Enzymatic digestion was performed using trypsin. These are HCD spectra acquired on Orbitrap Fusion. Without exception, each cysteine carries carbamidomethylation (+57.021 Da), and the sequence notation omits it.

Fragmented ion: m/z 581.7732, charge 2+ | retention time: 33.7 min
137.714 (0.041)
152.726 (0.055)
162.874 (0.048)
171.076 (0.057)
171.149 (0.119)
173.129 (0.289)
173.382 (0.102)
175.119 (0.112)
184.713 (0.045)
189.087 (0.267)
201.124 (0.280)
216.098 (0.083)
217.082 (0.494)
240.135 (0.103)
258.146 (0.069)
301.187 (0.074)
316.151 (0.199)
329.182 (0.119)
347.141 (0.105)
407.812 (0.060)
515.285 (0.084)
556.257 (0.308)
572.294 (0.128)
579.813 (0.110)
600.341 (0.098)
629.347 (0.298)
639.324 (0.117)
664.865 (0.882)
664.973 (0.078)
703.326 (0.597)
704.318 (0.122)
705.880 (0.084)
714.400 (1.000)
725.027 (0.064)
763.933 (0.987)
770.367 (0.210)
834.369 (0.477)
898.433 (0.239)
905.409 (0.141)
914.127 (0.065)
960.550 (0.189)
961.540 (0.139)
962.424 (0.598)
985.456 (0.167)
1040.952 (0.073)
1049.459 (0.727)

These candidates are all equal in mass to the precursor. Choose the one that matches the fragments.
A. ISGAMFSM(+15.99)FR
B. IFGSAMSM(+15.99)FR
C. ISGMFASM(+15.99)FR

(A)
How many b and y ions match? 10 for A, 3 for B and 7 for C.

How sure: secure
Fragment assignments:
- a2, 173.129
- y1, 175.119
- b2, 201.124
- internal-SGA, 216.098
- b3-H2O, 240.135
- b3, 258.146
- a4, 301.187
- b4, 329.182
- internal-SGAM, 347.141
- y4, 556.257
- y5-CH4SO, 639.324
- y5, 703.326
- y6-CH4SO, 770.367
- y6, 834.369
- y8-CH4SO, 898.433
- y7, 905.409
- y8, 962.424
- y9-CH4SO, 985.456
- y9, 1049.459